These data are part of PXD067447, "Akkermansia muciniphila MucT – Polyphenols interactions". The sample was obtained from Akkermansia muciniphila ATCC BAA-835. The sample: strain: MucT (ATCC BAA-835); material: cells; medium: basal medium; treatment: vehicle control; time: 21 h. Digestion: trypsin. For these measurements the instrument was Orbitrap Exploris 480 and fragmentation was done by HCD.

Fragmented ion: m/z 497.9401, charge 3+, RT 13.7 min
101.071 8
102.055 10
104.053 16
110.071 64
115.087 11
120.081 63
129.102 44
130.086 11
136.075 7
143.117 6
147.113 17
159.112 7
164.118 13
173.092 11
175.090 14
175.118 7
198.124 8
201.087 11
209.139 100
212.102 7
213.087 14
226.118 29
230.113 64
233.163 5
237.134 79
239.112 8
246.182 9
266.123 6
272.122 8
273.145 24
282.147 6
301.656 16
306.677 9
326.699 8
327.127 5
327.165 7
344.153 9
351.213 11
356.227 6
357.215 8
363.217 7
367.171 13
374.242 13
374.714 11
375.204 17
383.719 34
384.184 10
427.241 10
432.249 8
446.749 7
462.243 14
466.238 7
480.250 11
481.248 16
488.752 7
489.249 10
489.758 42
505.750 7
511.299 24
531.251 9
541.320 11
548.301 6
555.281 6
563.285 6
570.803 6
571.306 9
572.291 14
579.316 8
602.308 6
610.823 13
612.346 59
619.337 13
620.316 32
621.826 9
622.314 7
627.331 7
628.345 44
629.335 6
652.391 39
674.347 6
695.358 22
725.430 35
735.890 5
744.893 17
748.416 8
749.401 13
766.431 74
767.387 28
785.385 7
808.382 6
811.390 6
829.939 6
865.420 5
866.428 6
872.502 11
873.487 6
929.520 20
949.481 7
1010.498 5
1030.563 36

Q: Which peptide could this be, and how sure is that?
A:
#1 HVPQTGFITHQVK (secure, 99%)

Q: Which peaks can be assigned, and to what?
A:
- immonium Q, 101.071
- immonium H, 110.071
- immonium F, 120.081
- y1-H2O, 129.102
- y1-NH3, 130.086
- y1, 147.113
- int PQ-CO, 198.124
- a2, 209.139
- int QT-H2O, 212.102
- int PQ, 226.118
- int QT, 230.113
- b2, 237.134
- int TH, 239.112
- y2, 246.182
- int HQ, 266.123
- b5-H2O^2, 273.145
- b5^2, 282.147
- b6-H2O^2, 301.656
- y5^2, 306.677
- int PQT, 327.165
- y3-H2O, 356.227
- y3-NH3, 357.215
- y6^2, 363.217
- int THQ, 367.171
- y3, 374.242
- b4, 462.243
- int THQV, 466.238
- y4, 511.299
- b5, 563.285
- y10-H2O^2, 570.803
- y10-NH3^2, 571.306
- b6-H2O, 602.308
- y5, 612.346
- y11-H2O^2, 619.337
- b6, 620.316
- y11^2, 628.345
- y6, 725.430
- b7, 767.387
- y7, 872.502
- y8, 929.520
- y9, 1030.563

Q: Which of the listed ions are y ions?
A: y1, y2, y3, y4, y5, y6, y7, y8, y9 and y11.

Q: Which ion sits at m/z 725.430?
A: For m/z 725.430, the assignment is y6: the last 6 residues (ITHQVK), charge 1+.

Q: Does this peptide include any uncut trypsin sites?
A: None present.